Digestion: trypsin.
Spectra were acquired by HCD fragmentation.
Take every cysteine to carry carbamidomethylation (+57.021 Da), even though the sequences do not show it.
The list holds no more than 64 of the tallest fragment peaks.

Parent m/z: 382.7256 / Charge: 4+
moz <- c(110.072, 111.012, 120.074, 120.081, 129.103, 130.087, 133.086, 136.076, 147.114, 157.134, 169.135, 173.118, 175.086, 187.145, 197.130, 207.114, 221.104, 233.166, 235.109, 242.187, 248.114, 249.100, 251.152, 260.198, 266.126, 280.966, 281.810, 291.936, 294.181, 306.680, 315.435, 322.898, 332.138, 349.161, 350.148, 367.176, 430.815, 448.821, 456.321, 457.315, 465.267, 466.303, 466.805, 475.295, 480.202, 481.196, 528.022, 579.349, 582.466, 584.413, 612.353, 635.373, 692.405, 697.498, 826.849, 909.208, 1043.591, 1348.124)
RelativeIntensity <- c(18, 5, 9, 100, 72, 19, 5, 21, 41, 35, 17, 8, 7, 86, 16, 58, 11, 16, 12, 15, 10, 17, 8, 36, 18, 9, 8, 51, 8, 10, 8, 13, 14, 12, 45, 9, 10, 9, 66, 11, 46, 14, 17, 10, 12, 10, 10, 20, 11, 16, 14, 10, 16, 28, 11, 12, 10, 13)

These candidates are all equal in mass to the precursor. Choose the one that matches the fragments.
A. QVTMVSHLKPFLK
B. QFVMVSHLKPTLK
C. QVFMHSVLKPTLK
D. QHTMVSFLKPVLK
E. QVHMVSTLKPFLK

D, peptide QHTMVSFLKPVLK. The b and y ions that match come to 2 for A, 2 for B, 2 for C, 8 for D and 2 for E.

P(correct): 99%
Matched peaks: 110.072 -> imm H | 120.081 -> imm F | 129.103 -> y1-H2O | 130.087 -> y1-NH3 | 147.114 -> y1 | 175.086 -> b3-H2O++ | 242.187 -> y2-H2O | 248.114 -> b2-H2O | 249.100 -> b2-NH3 | 260.198 -> y2 | 266.126 -> b2 | 349.161 -> b3-H2O | 350.148 -> b3-NH3 | 367.176 -> b3 | 456.321 -> y4 | 466.303 -> y8++ | 480.202 -> b4-H2O | 584.413 -> y5 | 697.498 -> y6